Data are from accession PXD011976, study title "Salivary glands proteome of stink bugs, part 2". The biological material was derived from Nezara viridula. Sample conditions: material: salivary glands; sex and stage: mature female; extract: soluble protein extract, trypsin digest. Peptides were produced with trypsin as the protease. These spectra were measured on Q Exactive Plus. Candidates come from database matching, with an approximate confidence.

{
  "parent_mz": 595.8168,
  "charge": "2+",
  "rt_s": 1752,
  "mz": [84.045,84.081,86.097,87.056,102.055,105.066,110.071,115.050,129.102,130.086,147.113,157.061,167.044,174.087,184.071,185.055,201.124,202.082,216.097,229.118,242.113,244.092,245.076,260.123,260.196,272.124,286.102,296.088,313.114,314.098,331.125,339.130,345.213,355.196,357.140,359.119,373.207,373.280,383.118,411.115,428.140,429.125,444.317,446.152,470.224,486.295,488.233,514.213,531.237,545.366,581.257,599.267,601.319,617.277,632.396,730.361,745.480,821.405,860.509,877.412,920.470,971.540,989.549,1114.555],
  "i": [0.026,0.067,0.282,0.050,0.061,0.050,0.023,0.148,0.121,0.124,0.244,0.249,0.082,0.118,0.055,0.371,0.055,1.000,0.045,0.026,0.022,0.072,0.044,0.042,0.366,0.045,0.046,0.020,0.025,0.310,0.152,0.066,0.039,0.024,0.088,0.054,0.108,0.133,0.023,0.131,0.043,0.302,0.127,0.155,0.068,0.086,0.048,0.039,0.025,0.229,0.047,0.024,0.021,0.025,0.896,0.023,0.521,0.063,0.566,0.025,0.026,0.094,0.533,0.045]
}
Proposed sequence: SNEDLSTAILK
ID confidence: 99%
Other contenders: none found
Chemical formula: C50H87N13O20
Matched intensity: 82%
Bonds covered: 9 of 10
From protein: vesicle-fusing ATPase (NEZAVI_LOCUS3624, A0A9P0EA47)
Species: Nezara viridula
Precursor neutral mass: 1189.619 Da
Residues whose order the peaks leave open: S1-N2
Peak annotations: y1 at 147.113 | y2 at 260.196 | y3 at 373.280 | y4 at 444.317 | y5 at 545.366 | y6 at 632.396 | y7 at 745.480 | y8 at 860.509 | y9 at 989.549 | b2 at 202.082 | b3 at 331.125 | b4 at 446.152 | y1-18 at 129.102 | y1-17 at 130.086 | y9-18 at 971.540 | b2-18 at 184.071 | b2-17 at 185.055 | b3-18 at 313.114 | b3-17 at 314.098 | b4-18 at 428.140 | b4-17 at 429.125 | a2 at 174.087 | int LS at 201.124 | int NE-28 at 216.097 | int DL at 229.118 | int STA-18 at 242.113 | int NE at 244.092 | int ED at 245.076 | int STA at 260.123 | int NED at 359.119 | int LSTA at 373.207 | imm E-18 at 84.045 | imm K-17 at 84.081 | imm L/I at 86.097 | imm N at 87.056 | imm E at 102.055